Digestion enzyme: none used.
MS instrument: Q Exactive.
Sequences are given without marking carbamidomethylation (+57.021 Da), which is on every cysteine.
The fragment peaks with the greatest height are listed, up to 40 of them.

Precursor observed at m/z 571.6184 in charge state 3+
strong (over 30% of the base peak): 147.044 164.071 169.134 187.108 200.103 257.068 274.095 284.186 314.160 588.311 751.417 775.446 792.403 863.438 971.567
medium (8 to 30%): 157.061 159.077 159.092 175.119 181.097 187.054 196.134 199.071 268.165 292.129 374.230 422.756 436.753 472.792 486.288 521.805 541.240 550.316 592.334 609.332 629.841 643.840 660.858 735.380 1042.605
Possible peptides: {"EWKDYKAGFGNLER": "probable"}
PTMs: none; Formula: C78H113N21O23; Error: +0.9 ppm; Organism: Mus musculus; Neutral mass: 1711.833 Da; Stretches of unproven order: E1-K6, G10-E13
Explained peaks:
m/z 863.44: y8
m/z 792.40: y7
m/z 588.31: y5
m/z 175.12: y1
m/z 541.24: b4-H2O
m/z 735.38: y6
m/z 159.09: immonium W